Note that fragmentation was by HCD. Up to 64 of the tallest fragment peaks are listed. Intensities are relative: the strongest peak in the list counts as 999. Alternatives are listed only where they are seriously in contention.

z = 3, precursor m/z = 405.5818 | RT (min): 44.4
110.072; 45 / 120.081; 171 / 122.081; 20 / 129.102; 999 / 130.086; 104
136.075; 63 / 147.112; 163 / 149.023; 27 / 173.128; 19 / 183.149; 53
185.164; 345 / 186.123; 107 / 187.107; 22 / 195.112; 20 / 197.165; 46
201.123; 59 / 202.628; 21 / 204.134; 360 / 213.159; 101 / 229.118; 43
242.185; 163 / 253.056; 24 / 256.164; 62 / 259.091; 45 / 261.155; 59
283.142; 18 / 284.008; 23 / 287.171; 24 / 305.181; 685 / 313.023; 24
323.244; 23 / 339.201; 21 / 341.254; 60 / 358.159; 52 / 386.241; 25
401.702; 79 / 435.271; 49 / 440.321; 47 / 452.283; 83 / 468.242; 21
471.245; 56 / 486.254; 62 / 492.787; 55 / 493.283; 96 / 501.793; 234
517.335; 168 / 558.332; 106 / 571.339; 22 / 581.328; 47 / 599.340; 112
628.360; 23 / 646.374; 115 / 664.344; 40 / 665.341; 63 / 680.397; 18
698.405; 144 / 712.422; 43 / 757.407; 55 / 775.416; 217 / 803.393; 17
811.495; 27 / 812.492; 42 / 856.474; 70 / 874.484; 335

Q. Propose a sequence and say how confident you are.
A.
1. VLKVEELVTGK (very high, 99%)

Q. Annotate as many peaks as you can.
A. 129.10 y1-18; 130.09 y1-17; 147.11 y1; 173.13 int(VT-28); 185.16 a2; 186.12 y2-18; 187.11 y2-17; 201.12 int(VT); 202.63 y4^2; 204.13 y2; 213.16 b2; 229.12 int(VE); 242.19 int(LK); 259.09 int(EE); 287.17 y3-18; 305.18 y3; 323.24 b3-18; 341.25 b3; 358.16 int(VEE); 386.24 y4-18; 440.32 b4; 471.25 int(VEEL); 486.25 int(KVEE); 492.79 y9-18^2; 493.28 y9-17^2; 501.79 y9^2; 517.34 y5; 558.33 y10^2; 628.36 y6-18; 646.37 y6; 680.40 b6-18; 698.41 b6; 757.41 y7-18; 775.42 y7; 811.50 b7; 856.47 y8-18; 874.48 y8

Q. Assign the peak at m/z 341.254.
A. The peak at m/z 341.254 belongs to b3, i.e. the first 3 residues (VLK), charge 1+.

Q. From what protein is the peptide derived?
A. Ankyrin repeat domain-containing protein 1 (ANKRD1, Q15327), residues 3 to 13.